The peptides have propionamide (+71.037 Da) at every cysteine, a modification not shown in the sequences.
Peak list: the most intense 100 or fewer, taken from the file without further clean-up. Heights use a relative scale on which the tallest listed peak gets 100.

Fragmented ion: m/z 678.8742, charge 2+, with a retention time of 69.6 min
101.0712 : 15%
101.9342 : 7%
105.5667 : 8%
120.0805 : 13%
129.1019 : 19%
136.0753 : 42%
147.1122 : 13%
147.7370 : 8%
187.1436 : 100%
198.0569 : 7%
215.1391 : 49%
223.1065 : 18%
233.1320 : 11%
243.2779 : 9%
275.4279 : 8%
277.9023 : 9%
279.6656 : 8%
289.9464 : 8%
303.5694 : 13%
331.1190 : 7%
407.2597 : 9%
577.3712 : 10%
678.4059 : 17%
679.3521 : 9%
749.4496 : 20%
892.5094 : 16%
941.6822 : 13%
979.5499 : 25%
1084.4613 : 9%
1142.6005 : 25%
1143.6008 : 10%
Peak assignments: [(147.1122, "y1 +K"), (407.2597, "y3 +FI"), (577.3712, "y5 +GL"), (749.4496, "y7 +AT"), (892.5094, "y8 +E(+14.02)"), (979.5499, "y9 +S"), (1142.6005, "y10 +Y"), (215.1391, "b2 +TL"), (129.1019, "y1-H2O"), (187.1436, "a2"), (120.0805, "Imm-F"), (136.0753, "Imm-Y"), (1143.6008, "y10+i")]
Candidate: TLYSE(+14.02)ATGLFIK
Certainty: high
Modifications: methylation on E5
Elemental formula: C64H101N13O19
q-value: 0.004
From protein: Acyl-coenzyme A thioesterase THEM4 (THEM4, A1A4L1)
Residues: 218-229
Organism: Bos taurus

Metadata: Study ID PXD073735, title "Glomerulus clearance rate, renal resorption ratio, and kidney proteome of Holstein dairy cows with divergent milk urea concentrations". The sample comes from Bos taurus. Recorded for this sample: strain: German Holstein; material: kidney cortex and medulla; medium: total mixed ration, 15% crude protein. The peptides come from proteins digested with trypsin. Data were collected on Q Exactive HF.